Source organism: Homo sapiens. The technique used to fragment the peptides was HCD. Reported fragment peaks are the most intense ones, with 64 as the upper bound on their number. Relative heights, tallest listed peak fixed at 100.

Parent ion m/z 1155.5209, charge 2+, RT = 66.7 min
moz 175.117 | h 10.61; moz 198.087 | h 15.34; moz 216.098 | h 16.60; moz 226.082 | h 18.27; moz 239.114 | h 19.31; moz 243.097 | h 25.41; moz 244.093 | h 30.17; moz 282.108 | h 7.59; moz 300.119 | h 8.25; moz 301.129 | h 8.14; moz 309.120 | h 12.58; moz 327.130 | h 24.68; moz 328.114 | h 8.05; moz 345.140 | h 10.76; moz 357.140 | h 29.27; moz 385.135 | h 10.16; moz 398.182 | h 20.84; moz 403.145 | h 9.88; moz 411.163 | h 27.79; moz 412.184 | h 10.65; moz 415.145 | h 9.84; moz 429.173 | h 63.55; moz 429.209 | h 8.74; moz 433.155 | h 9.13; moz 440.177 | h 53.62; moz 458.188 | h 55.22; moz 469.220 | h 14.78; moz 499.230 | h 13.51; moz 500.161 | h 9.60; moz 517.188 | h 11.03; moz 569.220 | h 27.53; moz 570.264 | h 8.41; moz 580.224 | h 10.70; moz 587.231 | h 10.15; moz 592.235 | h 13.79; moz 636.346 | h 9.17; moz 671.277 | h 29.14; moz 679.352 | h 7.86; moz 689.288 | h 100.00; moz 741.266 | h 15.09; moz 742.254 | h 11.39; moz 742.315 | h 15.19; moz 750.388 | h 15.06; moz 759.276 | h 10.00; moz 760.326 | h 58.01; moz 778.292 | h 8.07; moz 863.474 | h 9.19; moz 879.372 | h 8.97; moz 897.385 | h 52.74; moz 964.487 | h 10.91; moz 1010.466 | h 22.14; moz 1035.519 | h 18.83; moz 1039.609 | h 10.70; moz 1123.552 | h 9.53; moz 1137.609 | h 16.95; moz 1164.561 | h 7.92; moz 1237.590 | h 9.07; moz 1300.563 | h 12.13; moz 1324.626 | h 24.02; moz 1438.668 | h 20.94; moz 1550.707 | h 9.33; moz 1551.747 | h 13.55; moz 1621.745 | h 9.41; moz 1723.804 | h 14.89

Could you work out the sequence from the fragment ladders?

Precursor record: m/z 1155.5209 | charge 2+ | neutral mass 2309.027 Da.

The y ions, taken from the C-terminus, build up from water plus a proton (19.018):
y? 429.173: +410.155 = a gap, not read here
y? 592.235: +163.062 = Y
y? 689.288: +97.053 = P
y? 760.326: +71.038 = A
y? 897.385: +137.059 = H
y? 1010.466: +113.081 = L/I
y? 1123.552: +113.086 = L/I
y? 1237.590: +114.038 = N
y? 1324.626: +87.036 = S
y? 1438.668: +114.042 = N
y? 1551.747: +113.079 = L/I
y? 1723.804: +172.057 = perhaps D + G (order unknown)
Step from the last y ion to MH+: 586.23 = a gap, not read here

b ladder (N-terminus first), start = proton (1.007):
b2 243.097: +242.090 = perhaps N + Q (order unknown)
b3 357.140: +114.043 = N
b4 458.188: +101.048 = T
b5 587.231: +129.043 = E
b7 759.276: +172.045 = perhaps D + G (order unknown)
b? 1300.563: +541.287 = a gap, not read here
b? 1550.707: +250.144 = perhaps H + L/I (order unknown)
b? 1621.745: +71.038 = A

Reading, N- to C-terminus: [242.090]NTE[172.045]LNSNLLHAPY[410.155] (unresolved stretches are given as masses). L is written for L/I.

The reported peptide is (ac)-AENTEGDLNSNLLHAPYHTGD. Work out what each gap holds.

242.090 = (ac)-AE (calculated 242.090)
172.045 = GD (calculated 172.048)
410.155 = HTGD (calculated 410.155)
Calculated mass 2309.020 Da; observed 2309.027 Da.

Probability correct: 99%
Peak annotations:
- internal NT-H2O, 198.087
- internal NT, 216.098
- internal EN-H2O, 226.082
- internal HT, 239.114
- b2, 243.097
- internal EN, 244.093
- internal YH, 301.129
- internal ENT-H2O, 327.130
- internal ENT, 345.140
- b3, 357.140
- internal PYH, 398.182
- internal TEGD, 403.145
- y4-H2O, 411.163
- y4, 429.173
- internal LNSN, 429.209
- b4-H2O, 440.177
- b4, 458.188
- internal HAPY, 469.220
- internal PYHT, 499.230
- b5-H2O, 569.220
- b5, 587.231
- y5, 592.235
- y6-H2O, 671.277
- y6, 689.288
- b7-H2O, 741.266
- b7-NH3, 742.254
- y7-H2O, 742.315
- b7, 759.276
- y7, 760.326
- y8-H2O, 879.372
- y8, 897.385
- y9, 1010.466
- y10, 1123.552
- y11, 1237.590
- b12, 1300.563
- y12, 1324.626
- y13, 1438.668
- b14, 1550.707
- y14, 1551.747
- b15, 1621.745
- y16, 1723.804